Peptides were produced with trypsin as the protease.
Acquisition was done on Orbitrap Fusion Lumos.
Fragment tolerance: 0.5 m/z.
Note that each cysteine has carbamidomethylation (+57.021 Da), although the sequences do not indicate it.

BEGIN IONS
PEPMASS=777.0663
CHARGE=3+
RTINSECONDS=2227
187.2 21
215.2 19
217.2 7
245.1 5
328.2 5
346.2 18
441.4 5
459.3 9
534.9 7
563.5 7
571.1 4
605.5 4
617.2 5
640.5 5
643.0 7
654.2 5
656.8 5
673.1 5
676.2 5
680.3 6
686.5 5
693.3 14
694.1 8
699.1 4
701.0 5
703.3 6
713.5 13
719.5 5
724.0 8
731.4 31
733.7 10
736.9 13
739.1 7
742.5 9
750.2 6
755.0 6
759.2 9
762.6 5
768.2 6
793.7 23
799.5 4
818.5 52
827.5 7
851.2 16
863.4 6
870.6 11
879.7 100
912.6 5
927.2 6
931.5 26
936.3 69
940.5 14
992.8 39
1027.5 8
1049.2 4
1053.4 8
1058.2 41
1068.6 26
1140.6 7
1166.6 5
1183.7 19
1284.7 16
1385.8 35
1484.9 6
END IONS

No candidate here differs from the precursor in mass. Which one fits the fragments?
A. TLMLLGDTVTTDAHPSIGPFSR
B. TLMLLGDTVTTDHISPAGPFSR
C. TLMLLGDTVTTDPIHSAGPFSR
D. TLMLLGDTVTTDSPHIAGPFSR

Option B: TLMLLGDTVTTDHISPAGPFSR.

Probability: 0.99
Labelled peaks: 879.7: y17^2, 936.3: y18^2, 818.5: y8, 1058.2: y20^2, 992.8: y19^2, 1385.8: y13, 731.4: y7, 1068.6: y10, 931.5: y9, 793.7: y15^2, 187.2: a2, 1183.7: y11, 215.2: b2, 346.2: b3, 1284.7: y12, 851.2: y16^2, 693.3: y13^2, 713.5: y7-H2O, 870.6: y17-H2O^2, 459.3: b4, 563.5: y5, 534.9: y10^2, 643.0: y12^2, 827.5: b8-H2O, 927.2: y18-H2O^2, 1484.9: y14, 912.6: b18^2, 328.2: b3-H2O, 1166.6: y11-NH3, 441.4: b4-H2O, 1049.2: y20-H2O^2